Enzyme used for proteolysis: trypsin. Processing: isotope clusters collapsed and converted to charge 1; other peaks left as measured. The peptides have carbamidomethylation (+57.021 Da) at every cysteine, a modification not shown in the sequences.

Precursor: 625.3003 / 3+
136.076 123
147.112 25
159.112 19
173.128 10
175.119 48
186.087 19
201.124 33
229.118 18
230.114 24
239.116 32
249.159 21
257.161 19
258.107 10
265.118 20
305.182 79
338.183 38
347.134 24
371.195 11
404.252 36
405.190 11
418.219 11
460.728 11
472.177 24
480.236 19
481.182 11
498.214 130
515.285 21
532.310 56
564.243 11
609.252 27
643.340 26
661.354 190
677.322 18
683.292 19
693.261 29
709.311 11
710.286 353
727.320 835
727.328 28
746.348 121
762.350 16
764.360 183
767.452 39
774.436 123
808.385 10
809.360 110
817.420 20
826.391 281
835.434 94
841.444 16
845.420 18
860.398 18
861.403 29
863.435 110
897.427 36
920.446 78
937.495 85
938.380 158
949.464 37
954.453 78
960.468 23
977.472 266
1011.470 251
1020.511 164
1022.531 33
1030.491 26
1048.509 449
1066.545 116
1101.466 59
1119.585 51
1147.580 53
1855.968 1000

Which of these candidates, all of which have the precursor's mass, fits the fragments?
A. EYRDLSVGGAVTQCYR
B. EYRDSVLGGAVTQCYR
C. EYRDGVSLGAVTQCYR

Best fit: A

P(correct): 99%
Annotation:
y1+: 175.119
y2+: 338.183
y3+: 498.214
y5+: 727.320
y6+: 826.391
y7+: 897.427
y8+: 954.453
y9+: 1011.470
b4+: 564.243
b5+: 677.322
b6+: 764.360
b7+: 863.435
b8+: 920.446
b8++: 460.728
b9+: 977.472
b10+: 1048.509
b11+: 1147.580
y3-NH3+: 481.182
y4-NH3+: 609.252
y5-H2O+: 709.311
y6-H2O+: 808.385
y6-NH3+: 809.360
b6-H2O+: 746.348
b7-H2O+: 845.420
b9-H2O++: 480.236
b10-H2O+: 1030.491
a2+: 265.118
a7+: 835.434
a10+: 1020.511
a11+: 1119.585
int LS-CO: 173.128
int GGA: 186.087
int LS: 201.124
int DL: 229.118
int TQ: 230.114
Imm-Y: 136.076